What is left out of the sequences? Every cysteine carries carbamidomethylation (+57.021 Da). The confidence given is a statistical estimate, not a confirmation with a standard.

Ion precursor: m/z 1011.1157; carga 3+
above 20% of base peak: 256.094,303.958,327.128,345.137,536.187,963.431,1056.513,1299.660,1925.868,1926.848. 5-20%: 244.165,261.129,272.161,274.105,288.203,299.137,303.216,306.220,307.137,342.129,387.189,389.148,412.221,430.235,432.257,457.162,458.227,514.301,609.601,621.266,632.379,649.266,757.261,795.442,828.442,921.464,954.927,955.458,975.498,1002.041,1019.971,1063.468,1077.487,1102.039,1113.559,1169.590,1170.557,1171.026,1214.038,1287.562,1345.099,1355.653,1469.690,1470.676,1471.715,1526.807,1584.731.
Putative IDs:
  ADSAIM[+15.9949]SWDIPEDDGGGEITCYSIEKR [0.99]
Mods: oxidation on M6 | Chemical formula: C127H195N33O49S2 | Calculated mass: 3030.3223 Da | Explained intensity: 61% | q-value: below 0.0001
Peak identities:
303.216: y2 +KR
432.257: y3 +E
632.379: y5 +SI
795.442: y6 +Y
955.458: y7 +C
1056.513: y8 +T
1169.590: y9 +I
1355.653: y11 +GE
1469.690: y13 +GG
1584.731: y14 +D
1925.868: y17 +PED
963.431: y17++
1019.971: y18++ +I
1077.487: y19++ +D
1214.038: y21++ +SW
1287.562: y22++ +M[+15.9949]
274.105: b3 +ADS
345.137: b4 +A
458.227: b5 +I
954.927: y17-NH3++
256.094: b3-H2O
327.128: b4-H2O
261.129: internal IM[+15.9949]
272.161: internal SAI
342.129: internal PED
387.189: internal DSAI
389.148: internal SWD

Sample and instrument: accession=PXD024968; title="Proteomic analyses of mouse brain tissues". Species of origin: Mus musculus. Protease for the digest: trypsin. Note that the data were acquired on Q Exactive HF with HCD fragmentation.